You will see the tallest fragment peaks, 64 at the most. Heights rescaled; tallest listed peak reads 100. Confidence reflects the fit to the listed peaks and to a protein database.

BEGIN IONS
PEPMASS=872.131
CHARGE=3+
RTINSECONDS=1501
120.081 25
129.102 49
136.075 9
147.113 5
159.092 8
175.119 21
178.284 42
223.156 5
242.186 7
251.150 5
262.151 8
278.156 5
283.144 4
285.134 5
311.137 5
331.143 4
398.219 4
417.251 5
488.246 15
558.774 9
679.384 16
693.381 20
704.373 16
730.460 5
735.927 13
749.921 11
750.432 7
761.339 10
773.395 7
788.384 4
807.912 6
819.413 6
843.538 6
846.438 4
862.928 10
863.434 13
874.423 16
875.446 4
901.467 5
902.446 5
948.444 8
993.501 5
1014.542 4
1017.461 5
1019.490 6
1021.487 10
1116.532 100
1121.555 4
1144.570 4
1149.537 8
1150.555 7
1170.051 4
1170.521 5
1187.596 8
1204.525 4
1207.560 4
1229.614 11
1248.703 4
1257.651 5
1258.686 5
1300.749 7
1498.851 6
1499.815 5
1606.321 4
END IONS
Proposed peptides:
1. IKENLKVFEFHLPAEDMAVIDR [0.90]
Formula: C119H188N30O34S | Explained intensity: 39% | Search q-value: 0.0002 | Organism: Mus musculus | Stretches of unproven order: I1-K2, E3-F10, M17-D21
Marked peaks: 175.119 y1; 704.373 y6; 819.413 y7; 948.444 y8; 1019.490 y9; 1116.532 y10; 558.774 y10(2+); 1229.614 y11; 242.186 b2; 1248.703 b10; 693.381 b11(2+); 1498.851 b12; 749.921 b12(2+); 398.219 internal FHL; 120.081 immonium F

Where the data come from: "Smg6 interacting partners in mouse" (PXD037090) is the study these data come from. The sample is from Mus musculus. Sample details: material: chromatoid body from testis; genotype: Smg6 germ-cell conditional knockout (Ngn3-Cre); extract: DDX4 immunoprecipitation (chromatoid body isolation). Digest: trypsin. MS2 spectra: HCD, acquired on LTQ Orbitrap Elite.